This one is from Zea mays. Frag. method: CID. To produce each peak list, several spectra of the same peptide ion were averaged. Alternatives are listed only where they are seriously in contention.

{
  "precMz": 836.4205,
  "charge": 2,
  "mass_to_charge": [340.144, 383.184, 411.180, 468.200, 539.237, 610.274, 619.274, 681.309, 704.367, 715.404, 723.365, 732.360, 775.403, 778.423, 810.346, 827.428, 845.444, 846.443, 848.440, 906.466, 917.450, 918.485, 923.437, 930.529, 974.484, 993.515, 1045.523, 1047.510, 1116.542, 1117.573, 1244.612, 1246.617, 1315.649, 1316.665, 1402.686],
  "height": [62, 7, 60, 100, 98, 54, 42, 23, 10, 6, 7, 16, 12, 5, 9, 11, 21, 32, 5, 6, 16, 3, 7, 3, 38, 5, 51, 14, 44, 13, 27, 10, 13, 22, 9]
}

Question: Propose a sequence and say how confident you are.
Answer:
- QEVAGAAAELLHAASAY - 99%

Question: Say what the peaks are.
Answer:
b5-NH3 468.200
b6-NH3 539.237
y3 340.144
y4 411.180
b7-NH3 610.274
y10 1045.523
y11 1116.542
y6 619.274
y9 974.484
y13 1244.612
b8-NH3 681.309
y8 845.444
y7 732.360
y14 1315.649
b9-NH3 810.346
b15-NH3 1402.686
b10-NH3 923.437